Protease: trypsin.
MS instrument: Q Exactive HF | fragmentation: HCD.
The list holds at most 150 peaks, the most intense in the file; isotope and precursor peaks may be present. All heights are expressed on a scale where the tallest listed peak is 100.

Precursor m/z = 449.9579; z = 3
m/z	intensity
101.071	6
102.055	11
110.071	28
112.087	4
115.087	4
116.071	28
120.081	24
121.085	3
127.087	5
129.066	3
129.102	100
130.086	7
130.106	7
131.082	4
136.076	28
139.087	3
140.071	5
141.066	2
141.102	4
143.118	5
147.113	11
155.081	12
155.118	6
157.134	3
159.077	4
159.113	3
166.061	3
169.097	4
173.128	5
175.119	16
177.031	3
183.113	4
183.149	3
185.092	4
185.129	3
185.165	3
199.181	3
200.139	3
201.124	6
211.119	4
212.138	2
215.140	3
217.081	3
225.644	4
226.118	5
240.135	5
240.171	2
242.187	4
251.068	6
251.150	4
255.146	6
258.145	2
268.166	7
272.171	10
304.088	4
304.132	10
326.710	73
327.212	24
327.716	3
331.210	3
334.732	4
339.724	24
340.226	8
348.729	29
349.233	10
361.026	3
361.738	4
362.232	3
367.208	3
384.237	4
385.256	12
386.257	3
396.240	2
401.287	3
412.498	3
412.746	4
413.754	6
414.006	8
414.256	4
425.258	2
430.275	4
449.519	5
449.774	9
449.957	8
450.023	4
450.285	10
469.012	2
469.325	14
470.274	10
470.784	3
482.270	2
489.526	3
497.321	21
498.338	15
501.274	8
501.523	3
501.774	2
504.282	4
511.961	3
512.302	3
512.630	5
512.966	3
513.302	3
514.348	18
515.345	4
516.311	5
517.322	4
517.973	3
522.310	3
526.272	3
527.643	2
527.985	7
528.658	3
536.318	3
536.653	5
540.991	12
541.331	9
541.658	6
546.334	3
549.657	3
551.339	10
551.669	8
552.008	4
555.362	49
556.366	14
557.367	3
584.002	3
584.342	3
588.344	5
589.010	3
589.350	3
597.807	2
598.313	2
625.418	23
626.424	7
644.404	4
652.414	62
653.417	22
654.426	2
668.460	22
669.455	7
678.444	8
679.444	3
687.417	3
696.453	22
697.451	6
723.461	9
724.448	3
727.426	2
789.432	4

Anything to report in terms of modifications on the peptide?
None to report.

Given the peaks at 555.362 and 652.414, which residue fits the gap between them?
That is a gap of 97.052, so it matches proline (P) (residue mass 97.053).

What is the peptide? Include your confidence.
ARVGIKAPGIIPR 0.99

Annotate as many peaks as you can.
175.12 (y1), 272.17 (y2), 385.26 (y3), 498.34 (y4), 555.36 (y5), 652.41 (y6), 326.71 (y6^2), 362.23 (y7^2), 384.24 (b4), 497.32 (b5), 625.42 (b6), 696.45 (b7), 348.73 (b7^2), 255.15 (y2-17), 211.12 (b2-17), 367.21 (b4-17), 678.44 (b7-18), 339.72 (b7-18^2), 469.33 (a5), 668.46 (a7), 449.96 (precursor^3), 226.12 (internal APG), 268.17 (internal PGI), 112.09 (imm. R-17), 327.21 (y6^2+i), 327.72 (y6^2+2i), 340.23 (b7-18^2+i), 349.23 (b7^2+i), 386.26 (y3+i), 556.37 (y5+i), 557.37 (y5+2i), 626.42 (b6+i), 653.42 (y6+i), 654.43 (y6+2i), 679.44 (b7-18+i), 697.45 (b7+i)

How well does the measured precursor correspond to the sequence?
Against the calculated m/z of 449.9576, the error is +0.6 ppm.